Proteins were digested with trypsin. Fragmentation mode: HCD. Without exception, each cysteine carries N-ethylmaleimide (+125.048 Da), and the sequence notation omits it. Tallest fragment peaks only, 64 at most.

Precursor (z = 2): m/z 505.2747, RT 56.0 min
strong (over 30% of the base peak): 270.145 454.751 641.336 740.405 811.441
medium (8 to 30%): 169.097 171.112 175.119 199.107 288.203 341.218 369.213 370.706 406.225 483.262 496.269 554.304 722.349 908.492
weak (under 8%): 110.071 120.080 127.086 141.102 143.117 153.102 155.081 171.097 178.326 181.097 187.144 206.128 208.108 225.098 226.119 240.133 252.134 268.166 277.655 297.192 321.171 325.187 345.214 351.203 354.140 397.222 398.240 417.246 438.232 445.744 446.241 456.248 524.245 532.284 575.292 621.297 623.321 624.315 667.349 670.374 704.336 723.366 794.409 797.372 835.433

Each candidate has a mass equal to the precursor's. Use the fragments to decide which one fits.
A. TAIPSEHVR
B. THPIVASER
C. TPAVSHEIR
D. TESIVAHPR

C, TPAVSHEIR. b and y ions matched: 4 for A, 4 for B, 19 for C and 4 for D.

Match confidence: 0.99
Marked peaks:
454.751  y8++
641.336  y5+
811.441  y7+
740.405  y6+
270.145  b3+
288.203  y2+
171.112  a2+
199.107  b2+
406.225  y7++
496.269  precursor-H2O++
554.304  y4+
169.097  int. PA
175.119  y1+
369.213  b4+
341.218  a4+
722.349  b7+
908.492  y8+
370.706  y6++
417.246  y3+
321.171  y5++
268.166  int. PAV
252.134  b3-H2O+
141.102  int. PA-CO
456.248  b5+
110.071  immonium H
277.655  y4++
225.098  int. SH
621.297  int. PAVSHE
354.140  int. SHE
351.203  b4-H2O+
446.241  y8-NH3++
623.321  y5-H2O+
794.409  y7-NH3+
575.292  b6-H2O+
438.232  b5-H2O+
445.744  y8-H2O++
835.433  b8+
181.097  b2-H2O+
624.315  y5-NH3+
704.336  b7-H2O+
397.222  y7-H2O++